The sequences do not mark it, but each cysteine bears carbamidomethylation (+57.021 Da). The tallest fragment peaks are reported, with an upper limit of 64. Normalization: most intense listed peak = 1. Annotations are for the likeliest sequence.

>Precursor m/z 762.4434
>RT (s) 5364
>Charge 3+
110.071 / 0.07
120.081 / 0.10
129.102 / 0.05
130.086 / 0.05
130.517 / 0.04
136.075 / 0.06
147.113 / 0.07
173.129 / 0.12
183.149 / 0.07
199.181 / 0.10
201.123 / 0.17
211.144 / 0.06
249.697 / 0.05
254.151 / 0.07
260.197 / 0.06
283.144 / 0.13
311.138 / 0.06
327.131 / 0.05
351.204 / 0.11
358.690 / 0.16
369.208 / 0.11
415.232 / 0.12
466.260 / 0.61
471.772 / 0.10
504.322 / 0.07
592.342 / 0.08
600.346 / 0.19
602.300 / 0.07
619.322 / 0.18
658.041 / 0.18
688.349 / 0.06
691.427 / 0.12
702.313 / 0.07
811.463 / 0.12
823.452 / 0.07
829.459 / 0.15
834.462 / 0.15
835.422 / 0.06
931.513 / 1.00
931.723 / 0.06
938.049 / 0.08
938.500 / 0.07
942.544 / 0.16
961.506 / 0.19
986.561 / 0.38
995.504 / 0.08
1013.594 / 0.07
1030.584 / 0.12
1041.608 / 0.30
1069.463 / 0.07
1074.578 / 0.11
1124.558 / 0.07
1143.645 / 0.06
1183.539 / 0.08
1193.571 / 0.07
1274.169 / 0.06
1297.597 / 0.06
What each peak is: 600.346 y(5), 369.208 y(6) 2+, 834.462 y(7), 931.513 y(8), 466.260 y(8) 2+, 1030.584 y(9), 811.463 y(15) 2+, 938.049 y(18) 2+, 986.561 y(19) 2+, 658.041 y(19) 3+, 201.123 b(2), 173.129 a(2), 183.149 int(LP-CO), 211.144 int(LP), 254.151 int(PGV), 351.204 int(PPGV), 592.342 int(PGNPLL), 110.071 immonium H
Possible sequences:
* SLLPPGVPGNPLLVPPHPSQLR (prob. 0.90)
Mods: none
Monoisotopic mass: 2284.3056 Da
Intensity explained: 51%
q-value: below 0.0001
Organism: Toxoplasma gondii
Observed mass: 2284.308 Da
Residues whose order the peaks leave open: S1-L2, P5-V7, P8-L13, P18-R22

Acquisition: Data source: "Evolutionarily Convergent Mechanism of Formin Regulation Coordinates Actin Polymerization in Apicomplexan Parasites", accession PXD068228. Sample: Toxoplasma gondii ME49. Sample conditions: strain: ME49; extract: in-gel tryptic digest. Protein cleavage by trypsin. The measurements were made on Orbitrap Eclipse.